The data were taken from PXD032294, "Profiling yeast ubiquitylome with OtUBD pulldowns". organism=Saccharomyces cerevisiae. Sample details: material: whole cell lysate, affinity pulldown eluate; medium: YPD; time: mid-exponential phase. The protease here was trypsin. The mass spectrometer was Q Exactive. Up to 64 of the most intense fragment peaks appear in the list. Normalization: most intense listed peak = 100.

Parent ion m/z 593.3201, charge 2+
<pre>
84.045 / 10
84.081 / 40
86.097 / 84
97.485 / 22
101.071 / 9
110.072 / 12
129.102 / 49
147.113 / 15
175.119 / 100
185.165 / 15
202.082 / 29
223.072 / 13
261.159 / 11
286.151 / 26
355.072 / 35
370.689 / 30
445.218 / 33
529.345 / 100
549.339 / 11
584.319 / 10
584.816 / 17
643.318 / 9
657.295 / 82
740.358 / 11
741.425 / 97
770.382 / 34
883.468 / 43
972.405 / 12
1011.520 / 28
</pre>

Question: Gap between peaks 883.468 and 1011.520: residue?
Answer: The distance between the peaks is 128.052, which fits the residue mass of glutamine (Q), 128.059.

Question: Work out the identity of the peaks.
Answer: {"175.119": "y1 +R", "529.345": "y4 +LIQ", "741.425": "y6 +PD", "202.082": "b2 +SN", "445.218": "b4 +SR", "657.295": "b6 +PD", "770.382": "b7 +L", "883.468": "b8 +I", "1011.520": "b9 +Q", "286.151": "y2-NH3", "584.319": "parent-H2O^2", "84.045": "Q-NH3 immonium", "86.097": "L/I immonium", "101.071": "Q immonium"}

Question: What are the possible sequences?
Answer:
1. SNSRPDLIQR (0.99)

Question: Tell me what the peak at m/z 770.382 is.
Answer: The identity of the m/z 770.382 peak is b7: the first 7 residues (SNSRPDL), charge 1+.

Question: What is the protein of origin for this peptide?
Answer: PH domain-containing protein YHR131C (YHR131C, P38835), residues 354 to 363.